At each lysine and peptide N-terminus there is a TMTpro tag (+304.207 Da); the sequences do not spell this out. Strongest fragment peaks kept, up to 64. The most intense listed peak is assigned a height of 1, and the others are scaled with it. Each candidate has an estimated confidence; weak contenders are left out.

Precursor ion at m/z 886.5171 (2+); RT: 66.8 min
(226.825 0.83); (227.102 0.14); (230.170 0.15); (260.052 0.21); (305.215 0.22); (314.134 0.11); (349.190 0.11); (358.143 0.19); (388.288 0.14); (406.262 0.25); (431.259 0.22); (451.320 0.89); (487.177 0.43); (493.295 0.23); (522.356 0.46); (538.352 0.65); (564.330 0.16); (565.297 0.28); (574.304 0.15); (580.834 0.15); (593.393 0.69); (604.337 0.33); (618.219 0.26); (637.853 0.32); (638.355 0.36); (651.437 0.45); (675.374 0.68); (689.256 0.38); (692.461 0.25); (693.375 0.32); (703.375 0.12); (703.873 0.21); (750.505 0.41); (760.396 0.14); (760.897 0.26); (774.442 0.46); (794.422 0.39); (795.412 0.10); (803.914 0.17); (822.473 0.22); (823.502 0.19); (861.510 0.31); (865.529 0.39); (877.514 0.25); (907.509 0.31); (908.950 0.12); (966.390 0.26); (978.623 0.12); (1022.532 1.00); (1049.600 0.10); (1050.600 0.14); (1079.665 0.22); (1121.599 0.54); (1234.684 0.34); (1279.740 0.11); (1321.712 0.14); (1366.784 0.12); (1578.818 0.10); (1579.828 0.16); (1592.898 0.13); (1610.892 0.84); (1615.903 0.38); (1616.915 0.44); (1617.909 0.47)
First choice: TSAETIDVLSK (99%)
Modifications: only the fixed ones; Molecular formula: C65[13C]14H136N14[15N]4O26; Calculated monoisotopic mass: 1771.0224 Da; Error: -1.6 ppm; Cleavages seen: 10 of 10; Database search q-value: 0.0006; From protein: Transcription factor CBF/NF-Y/archaeal histone domain-containing protein (Bd0055, Q6MRM1); Protein positions: 23-33; Order taken from the database: none
Peak labels: tag ion (305.215), b1 (406.262), y1 (451.320), b2 (493.295), y2 (538.352), b3 (564.330), y3 (651.437), b4 (693.375), y4 (750.505), b5 (794.422), y5 (865.529), precursor-H2O²⁺ (877.514), b6 (907.509), y6 (978.623), b7 (1022.532), y7 (1079.665), b8 (1121.599), b9 (1234.684), y9 (1279.740), b10 (1321.712), y10 (1366.784)

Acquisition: The enzyme used for digestion was trypsin. Acquisition was done on Orbitrap Fusion Lumos.